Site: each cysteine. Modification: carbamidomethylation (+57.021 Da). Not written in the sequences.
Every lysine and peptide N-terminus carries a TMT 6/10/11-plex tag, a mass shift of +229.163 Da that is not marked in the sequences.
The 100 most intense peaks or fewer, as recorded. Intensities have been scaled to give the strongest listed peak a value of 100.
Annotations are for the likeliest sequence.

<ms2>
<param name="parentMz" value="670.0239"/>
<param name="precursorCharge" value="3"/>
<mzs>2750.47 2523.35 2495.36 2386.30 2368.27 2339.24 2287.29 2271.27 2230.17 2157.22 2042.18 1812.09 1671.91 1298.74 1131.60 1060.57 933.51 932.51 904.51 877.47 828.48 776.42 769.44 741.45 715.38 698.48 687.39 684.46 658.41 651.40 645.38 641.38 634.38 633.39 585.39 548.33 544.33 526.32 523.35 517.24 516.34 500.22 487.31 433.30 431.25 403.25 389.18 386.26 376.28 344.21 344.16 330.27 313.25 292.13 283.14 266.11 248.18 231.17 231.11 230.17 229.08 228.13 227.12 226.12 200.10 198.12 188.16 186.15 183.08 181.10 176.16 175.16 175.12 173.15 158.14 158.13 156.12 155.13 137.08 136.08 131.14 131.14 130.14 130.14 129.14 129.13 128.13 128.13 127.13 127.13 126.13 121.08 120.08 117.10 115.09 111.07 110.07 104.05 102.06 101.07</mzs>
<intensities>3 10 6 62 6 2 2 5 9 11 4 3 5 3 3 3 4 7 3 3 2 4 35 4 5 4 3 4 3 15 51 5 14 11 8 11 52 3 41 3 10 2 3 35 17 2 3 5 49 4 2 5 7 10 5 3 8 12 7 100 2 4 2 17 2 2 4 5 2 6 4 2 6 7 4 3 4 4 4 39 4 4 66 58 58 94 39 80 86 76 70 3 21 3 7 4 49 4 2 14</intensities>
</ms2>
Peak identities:
m/z 101.07: immonium Q
m/z 104.05: immonium M
m/z 126.13: reporter
m/z 127.13: reporter
m/z 127.13: reporter
m/z 128.13: reporter
m/z 128.13: reporter
m/z 129.13: reporter
m/z 129.14: reporter
m/z 130.14: reporter
m/z 130.14: reporter
m/z 131.14: reporter
m/z 131.14: reporter
m/z 136.08: immonium Y
m/z 137.08: immonium Y isotope
m/z 230.17: whole tag
m/z 231.17: whole tag isotope
m/z 344.21: b1
m/z 376.28: y1
m/z 389.18: internal-PQY
m/z 403.25: a2
m/z 431.25: b2
m/z 433.30: y2
m/z 516.34: a3
m/z 517.24: internal-PQYQ
m/z 526.32: b3-H2O
m/z 544.33: b3
m/z 548.33: y3
m/z 641.38: b4
m/z 645.38: y4
m/z 741.45: a5
m/z 769.44: b5
m/z 776.42: y5
m/z 877.47: y6
m/z 904.51: a6
m/z 932.51: b6
m/z 933.51: b6 isotope
m/z 1060.57: b7
m/z 1131.60: b8
Suggested sequence: NSLPQYQATMPDGK (confidence 0.99)
PTMs: only the fixed ones
Elemental formula: C82[13C]8H144N20[15N]2O27S
Calculated mass: 2007.0501 Da
Mass error: -0.1 ppm
Bonds covered: 13 of 13
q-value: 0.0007
Protein's organism: Homo sapiens
Precursor neutral mass: 2007.050 Da
Order not shown by the fragments: none

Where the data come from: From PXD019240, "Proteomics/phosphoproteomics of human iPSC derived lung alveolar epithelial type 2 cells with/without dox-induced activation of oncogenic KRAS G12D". The sample was sourced from Homo sapiens. Experimental condition: strain: iPSC line with NKX2-1 GFP and SFTPC tdTomato reporters; material: iPSC-derived alveolar epithelial type 2 cells; genotype: doxycycline-inducible KRAS G12D in AAVS1; extract: whole proteome; tmt mix: doxycycline vs vehicle. Peptides were produced with trypsin as the protease. These spectra were measured on Q Exactive HF-X. Fragment peaks have been charge-reduced to 1+ wherever their charge could be determined.